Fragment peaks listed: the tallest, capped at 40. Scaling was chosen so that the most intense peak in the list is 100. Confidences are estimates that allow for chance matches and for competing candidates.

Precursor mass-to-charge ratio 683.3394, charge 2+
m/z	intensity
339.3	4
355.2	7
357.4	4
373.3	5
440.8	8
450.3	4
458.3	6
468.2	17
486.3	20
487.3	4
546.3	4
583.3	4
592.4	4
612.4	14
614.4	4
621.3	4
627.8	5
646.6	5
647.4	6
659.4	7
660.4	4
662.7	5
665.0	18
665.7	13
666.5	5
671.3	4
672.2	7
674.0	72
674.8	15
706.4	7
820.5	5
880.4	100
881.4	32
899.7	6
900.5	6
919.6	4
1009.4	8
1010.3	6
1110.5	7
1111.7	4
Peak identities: 450.3: y4, 880.4: y8, 440.8: y8^2+, 1009.4: y9 +E, 1110.5: y10 +T, 612.4: y11^2+ +I, 357.4: b4, 486.3: b5 +E, 583.3: b6 +P, 339.3: b4-H2O, 468.2: b5-H2O, 458.3: a5, 674.0: p-H2O^2+, 487.3: b5 isotope, 881.4: y8 isotope, 1010.3: y9 isotope, 1111.7: y10 isotope
Top hit: AAITEPSVM[Oxidation]MTAK (fair, 75%); or AAITEPSVMM[Oxidation]TAK (speculative, 25%)
Localization is not certain.
Measured neutral mass: 1364.664 Da

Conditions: The study's record names Bathymodiolus thermophilus and Bathymodiolus azoricus. Conditions of this sample: material: gill tissue. Digested with trypsin. Fragment m/z values are accurate only to about 0.5.